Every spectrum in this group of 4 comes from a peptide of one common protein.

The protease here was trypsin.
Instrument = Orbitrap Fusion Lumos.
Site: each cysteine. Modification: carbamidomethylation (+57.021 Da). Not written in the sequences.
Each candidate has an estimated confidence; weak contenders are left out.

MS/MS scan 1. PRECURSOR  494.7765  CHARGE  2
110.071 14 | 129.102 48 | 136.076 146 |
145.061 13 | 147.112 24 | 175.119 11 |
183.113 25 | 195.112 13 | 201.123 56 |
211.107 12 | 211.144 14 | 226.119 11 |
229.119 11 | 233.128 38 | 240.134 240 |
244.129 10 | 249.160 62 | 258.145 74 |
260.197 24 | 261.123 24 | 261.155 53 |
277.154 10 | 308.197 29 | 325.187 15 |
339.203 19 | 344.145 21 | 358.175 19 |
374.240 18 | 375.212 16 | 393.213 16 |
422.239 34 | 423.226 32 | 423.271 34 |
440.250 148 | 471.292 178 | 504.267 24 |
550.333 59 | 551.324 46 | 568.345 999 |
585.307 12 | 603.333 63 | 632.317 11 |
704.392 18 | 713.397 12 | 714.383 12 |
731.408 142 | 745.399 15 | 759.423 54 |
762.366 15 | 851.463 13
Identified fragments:
147.112 y1 +K
261.155 y2 +N
374.240 y3 +L
471.292 y4 +P
568.345 y5 +P
731.408 y6 +Y
145.061 b2 +GS
258.145 b3 +L
129.102 y1-H2O
244.129 y2-NH3
551.324 y5-NH3
714.383 y6-NH3
240.134 b3-H2O
183.113 int. SL-H2O
195.112 int. PP
201.123 int. SL
211.144 int. PL
233.128 int. YP-CO
249.160 int. LY-CO
261.123 int. YP
277.154 int. LY
308.197 int. PPL
325.187 int. PLN
358.175 int. YPP
422.239 int. PPLN
136.076 Imm-Y
Proposed sequence: GSLYPPLNK (confident)

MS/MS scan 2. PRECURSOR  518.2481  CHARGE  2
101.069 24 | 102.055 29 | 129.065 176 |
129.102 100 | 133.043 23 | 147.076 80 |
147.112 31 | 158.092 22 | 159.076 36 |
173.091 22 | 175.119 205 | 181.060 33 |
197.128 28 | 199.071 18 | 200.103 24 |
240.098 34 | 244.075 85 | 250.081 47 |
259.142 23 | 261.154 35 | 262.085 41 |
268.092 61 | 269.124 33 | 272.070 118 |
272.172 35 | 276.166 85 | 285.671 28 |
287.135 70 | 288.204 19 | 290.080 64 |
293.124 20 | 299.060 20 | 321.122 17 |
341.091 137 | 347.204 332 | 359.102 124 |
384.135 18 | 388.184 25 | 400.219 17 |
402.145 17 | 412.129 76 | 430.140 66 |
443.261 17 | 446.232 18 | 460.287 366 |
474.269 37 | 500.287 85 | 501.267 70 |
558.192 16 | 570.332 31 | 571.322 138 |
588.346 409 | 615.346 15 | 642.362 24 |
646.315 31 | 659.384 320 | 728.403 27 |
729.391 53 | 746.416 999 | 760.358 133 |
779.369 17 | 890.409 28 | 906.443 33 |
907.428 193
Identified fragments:
175.119 y1 +R
276.166 y2 +T
347.204 y3 +A
460.287 y4 +I
588.346 y5 +Q
659.384 y6 +A
746.416 y7 +S
906.443 y8 +C
290.080 b2 +EC
158.092 y1-NH3
259.142 y2-NH3
443.261 y4-NH3
570.332 y5-H2O
571.322 y5-NH3
285.671 y5-H2O++
642.362 y6-NH3
728.403 y7-H2O
729.391 y7-NH3
272.070 b2-H2O
359.102 b3-H2O
430.140 b4-H2O
558.192 b5-H2O
102.055 a1
262.085 a2
159.076 int. SA
173.091 int. AT
200.103 int. AQ
269.124 int. SAQ-H2O
287.135 int. SAQ
400.219 int. SAQI
101.069 Imm-Q
133.043 Imm-C(cam)
Proposed sequence: ECSAQIATR (confident)

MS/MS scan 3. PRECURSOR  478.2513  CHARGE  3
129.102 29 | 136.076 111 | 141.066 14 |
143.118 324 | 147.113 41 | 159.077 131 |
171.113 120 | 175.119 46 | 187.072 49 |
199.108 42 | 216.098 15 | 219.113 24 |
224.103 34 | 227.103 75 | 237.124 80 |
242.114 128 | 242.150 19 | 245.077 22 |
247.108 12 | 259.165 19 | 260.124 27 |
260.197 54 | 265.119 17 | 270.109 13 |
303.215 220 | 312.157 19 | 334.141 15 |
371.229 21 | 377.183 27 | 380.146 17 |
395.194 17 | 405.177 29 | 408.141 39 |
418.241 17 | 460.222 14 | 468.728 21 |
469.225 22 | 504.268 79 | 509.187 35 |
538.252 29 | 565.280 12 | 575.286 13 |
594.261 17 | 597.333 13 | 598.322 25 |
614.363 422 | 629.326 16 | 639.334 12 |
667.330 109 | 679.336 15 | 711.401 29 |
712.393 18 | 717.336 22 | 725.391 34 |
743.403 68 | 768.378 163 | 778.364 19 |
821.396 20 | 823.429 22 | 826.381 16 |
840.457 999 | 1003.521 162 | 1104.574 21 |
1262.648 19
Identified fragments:
175.119 y1 +R
303.215 y2 +K
418.241 y3 +D
614.363 y5 +PV
743.403 y6 +E
840.457 y7 +P
1003.521 y8 +Y
1104.574 y9 +T
1262.648 y11 +AS
171.113 b2 +GI
242.150 b3 +A
597.333 y5-NH3
725.391 y6-H2O
823.429 y7-NH3
575.286 b6-H2O
143.118 a2
141.066 int. AS-H2O
159.077 int. AS
199.108 int. PE-CO
227.103 int. PE
237.124 int. TY-CO
242.114 int. AST-H2O
247.108 int. TY-H2O
260.124 int. AST
265.119 int. TY
312.157 int. PVD
538.252 int. PEPVD
136.076 Imm-Y
Proposed sequence: GIASTYPEPVDKR (confident)

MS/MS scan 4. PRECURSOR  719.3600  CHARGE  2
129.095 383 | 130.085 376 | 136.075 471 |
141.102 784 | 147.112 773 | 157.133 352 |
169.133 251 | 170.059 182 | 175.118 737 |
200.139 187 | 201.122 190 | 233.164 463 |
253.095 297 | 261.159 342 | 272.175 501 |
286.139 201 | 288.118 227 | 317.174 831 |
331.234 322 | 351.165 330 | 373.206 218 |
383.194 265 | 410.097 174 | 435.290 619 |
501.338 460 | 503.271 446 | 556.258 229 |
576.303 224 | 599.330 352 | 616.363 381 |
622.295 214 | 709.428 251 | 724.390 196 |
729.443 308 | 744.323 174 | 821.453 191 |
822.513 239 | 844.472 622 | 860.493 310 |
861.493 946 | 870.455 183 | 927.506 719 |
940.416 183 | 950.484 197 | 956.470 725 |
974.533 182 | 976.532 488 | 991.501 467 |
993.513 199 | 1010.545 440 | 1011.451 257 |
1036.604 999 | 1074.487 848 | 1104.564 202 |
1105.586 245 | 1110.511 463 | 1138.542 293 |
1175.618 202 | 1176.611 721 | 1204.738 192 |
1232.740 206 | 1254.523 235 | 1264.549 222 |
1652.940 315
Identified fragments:
147.112 y1 +K
331.234 y3 +LA
501.338 y5 +GL
616.363 y6 +D
729.443 y7 +I
844.472 y8 +D
991.501 y9 +M(+15.99)
1138.542 y10 +M(+15.99)
130.085 y1-NH3
200.139 y2-H2O
201.122 y2-NH3
599.330 y6-NH3
927.506 y9-CH4SO
272.175 a2
286.139 int. IDG
Proposed sequence: IWM(+15.99)M(+15.99)DIDGLLAK (confident)

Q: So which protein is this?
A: Malic enzyme (g.35329, A0A1B6FNU9, Cuerna arida).

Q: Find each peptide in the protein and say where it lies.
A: IWMMDIDGLLAK (157-168), GSLYPPLNK (324-332), ECSAQIATR (335-343), GIASTYPEPVDKR (352-364).

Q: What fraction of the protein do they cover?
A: 43 of its 411 residues (10%).